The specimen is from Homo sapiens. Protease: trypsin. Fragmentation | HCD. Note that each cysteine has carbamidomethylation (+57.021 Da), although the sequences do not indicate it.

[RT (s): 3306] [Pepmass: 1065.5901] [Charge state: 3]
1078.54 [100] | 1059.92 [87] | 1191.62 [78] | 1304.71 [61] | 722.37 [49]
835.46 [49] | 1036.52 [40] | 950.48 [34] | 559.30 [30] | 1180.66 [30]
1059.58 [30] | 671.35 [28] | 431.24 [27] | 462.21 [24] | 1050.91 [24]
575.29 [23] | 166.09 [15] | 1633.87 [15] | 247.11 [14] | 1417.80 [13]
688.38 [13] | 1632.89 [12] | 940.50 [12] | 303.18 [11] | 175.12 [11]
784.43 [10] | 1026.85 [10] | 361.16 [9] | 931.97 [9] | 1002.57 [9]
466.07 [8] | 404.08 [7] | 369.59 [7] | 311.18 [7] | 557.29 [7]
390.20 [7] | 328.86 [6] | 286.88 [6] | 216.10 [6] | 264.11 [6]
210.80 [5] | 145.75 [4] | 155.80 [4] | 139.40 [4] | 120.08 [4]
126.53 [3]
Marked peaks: {"175.12": "y1", "303.18": "y2", "431.24": "y3", "559.30": "y4", "722.37": "y5", "835.46": "y6", "950.48": "y7", "1078.54": "y8", "1191.62": "y9", "1304.71": "y10", "1417.80": "y11", "1632.89": "y13", "1002.57": "b16²⁺", "1180.66": "b19²⁺", "1059.58": "precursor-H2O³⁺", "1059.92": "precursor-NH3³⁺", "216.10": "NT internal"}
Putative peptide: LTARKYREWKVMNTLLIQDIYQQQR (99%)
Precursor error: +9.5 ppm